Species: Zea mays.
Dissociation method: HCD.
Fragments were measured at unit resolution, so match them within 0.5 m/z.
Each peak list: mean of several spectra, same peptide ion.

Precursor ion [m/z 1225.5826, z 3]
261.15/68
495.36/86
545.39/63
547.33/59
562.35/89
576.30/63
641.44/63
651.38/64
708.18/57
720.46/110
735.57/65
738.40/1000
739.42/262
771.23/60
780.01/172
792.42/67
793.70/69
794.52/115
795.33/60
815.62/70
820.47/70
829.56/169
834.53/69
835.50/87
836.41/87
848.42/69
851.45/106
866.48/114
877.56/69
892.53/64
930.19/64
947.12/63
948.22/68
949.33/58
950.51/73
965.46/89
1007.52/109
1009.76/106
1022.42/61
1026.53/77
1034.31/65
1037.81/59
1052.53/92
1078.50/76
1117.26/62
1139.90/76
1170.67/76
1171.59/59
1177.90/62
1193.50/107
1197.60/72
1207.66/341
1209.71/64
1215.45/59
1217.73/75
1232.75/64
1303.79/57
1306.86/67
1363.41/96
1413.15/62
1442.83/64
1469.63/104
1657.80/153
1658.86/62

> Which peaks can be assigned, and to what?
641.44 y6, 738.40 y7, 851.45 y8, 950.51 y9, 1007.52 y10, 1170.67 y11, 1442.83 y14, 1009.76 y18^2, 866.48 b8, 965.46 b9, 1078.50 b10, 1193.50 b11, 780.01 b15^2, 1657.80 b16, 829.56 b16^2, 1052.53 b19^2, 1117.26 b20^2, 1209.71 b22^2, 1363.41 b25^2, 1469.63 b27^2, 720.46 y7-18, 834.53 y8-17, 1232.75 y23-18^2, 848.42 b8-18, 739.42 y7 isotope, 1171.59 y11 isotope, 1658.86 b16 isotope

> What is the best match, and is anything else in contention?
APGETC(+57.02)HIVIDHGGNVPYWEGQSYGVIPPGENPK - 99%

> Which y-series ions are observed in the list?
y6, y7, y8, y9, y10, y11, y14 and y18.

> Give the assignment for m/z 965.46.
The ion b9 accounts for m/z 965.46: the first 9 residues (APGETCHIV), charge 1+.